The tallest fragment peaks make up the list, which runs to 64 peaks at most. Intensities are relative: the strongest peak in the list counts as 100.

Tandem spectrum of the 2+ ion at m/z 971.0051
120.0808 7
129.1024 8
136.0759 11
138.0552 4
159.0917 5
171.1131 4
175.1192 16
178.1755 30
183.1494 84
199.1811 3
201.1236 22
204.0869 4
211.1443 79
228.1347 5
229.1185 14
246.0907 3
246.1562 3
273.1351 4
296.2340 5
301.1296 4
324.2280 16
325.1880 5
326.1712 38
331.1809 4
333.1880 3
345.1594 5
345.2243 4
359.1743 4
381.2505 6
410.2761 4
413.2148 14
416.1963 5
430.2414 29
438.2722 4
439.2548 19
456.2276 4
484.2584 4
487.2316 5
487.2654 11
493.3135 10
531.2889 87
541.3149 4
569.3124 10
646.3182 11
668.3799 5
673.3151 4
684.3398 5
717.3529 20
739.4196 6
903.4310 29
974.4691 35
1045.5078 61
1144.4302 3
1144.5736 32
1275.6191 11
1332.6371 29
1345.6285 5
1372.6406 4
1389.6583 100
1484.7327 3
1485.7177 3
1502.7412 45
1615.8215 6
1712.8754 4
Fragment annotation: 175.12: y1 +R; 246.16: y2 +A; 333.19: y3 +S; 430.24: y4 +P; 531.29: y5 +T; 646.32: y6 +D; 717.35: y7 +A; 903.43: y8 +W; 974.47: y9 +A; 1045.51: y10 +A; 1144.57: y11 +V; 1275.62: y12 +M; 1332.64: y13 +G; 1389.66: y14 +G; 1502.74: y15 +I; 1615.82: y16 +I; 1712.88: y17 +P; 229.12: b2 +DI; 326.17: b3 +P; 439.25: b4 +I; 413.21: y4-NH3; 1372.64: y14-NH3; 1484.73: y15-H2O; 1485.72: y15-NH3; 201.12: a2; 171.11: internal IG; 183.15: internal IP-CO; 211.14: internal IP; 228.13: internal IGG; 246.09: internal GGM; 324.23: internal IPI; 345.16: internal GGMV; 359.17: internal IGGM; 381.25: internal PIIG; 438.27: internal PIIGG; 569.31: internal PIIGGM; 159.09: immonium W
Leading candidate: DIPIIGGMVAAWADTPSAR
ID confidence: firm, 99%
Alternative assignments: none close
Share of listed intensity explained: 84% | Termini: one end was not made by the enzyme | Residues the ladder does not order: D1-I2

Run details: Proteolysis: trypsin. Acquisition: HCD on Orbitrap Fusion Lumos.